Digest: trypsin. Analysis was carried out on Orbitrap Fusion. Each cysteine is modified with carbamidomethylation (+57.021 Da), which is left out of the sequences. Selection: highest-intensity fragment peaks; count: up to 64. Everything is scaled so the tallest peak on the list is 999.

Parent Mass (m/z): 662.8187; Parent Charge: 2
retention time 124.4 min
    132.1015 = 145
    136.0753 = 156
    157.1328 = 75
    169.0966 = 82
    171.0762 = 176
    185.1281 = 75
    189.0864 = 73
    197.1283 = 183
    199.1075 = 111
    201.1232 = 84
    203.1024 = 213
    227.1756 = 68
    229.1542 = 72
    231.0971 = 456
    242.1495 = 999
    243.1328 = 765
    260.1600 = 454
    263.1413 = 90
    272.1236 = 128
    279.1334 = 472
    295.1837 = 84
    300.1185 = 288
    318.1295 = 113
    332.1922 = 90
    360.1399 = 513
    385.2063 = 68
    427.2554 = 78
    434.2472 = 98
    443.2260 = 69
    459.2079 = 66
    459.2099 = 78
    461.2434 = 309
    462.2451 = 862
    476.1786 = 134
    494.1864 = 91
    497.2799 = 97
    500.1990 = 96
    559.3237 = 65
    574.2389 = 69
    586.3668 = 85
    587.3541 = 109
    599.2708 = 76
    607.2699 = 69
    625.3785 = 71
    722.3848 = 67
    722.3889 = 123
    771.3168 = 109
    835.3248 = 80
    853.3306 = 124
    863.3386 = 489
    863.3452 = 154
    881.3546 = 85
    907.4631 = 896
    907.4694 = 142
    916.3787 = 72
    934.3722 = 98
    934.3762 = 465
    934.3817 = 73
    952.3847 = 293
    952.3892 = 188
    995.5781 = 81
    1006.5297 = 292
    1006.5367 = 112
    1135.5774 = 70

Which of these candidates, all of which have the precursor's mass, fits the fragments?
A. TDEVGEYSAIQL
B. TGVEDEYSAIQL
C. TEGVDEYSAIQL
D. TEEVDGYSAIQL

Chosen: D (TEEVDGYSAIQL). b and y ions matched in the spectrum: 4 for A, 4 for B, 5 for C and 8 for D.

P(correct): 0.99
Annotated peaks: 132.1015 -> y1 | 136.0753 -> immonium Y | 203.1024 -> a2 | 231.0971 -> b2 | 242.1495 -> y2-H2O | 243.1328 -> y2-NH3 | 260.1600 -> y2 | 272.1236 -> internal VDG | 360.1399 -> b3 | 427.2554 -> y4-NH3 | 459.2079 -> b4 | 574.2389 -> b5 | 863.3386 -> b8-H2O | 881.3546 -> b8 | 934.3762 -> b9-H2O | 952.3892 -> b9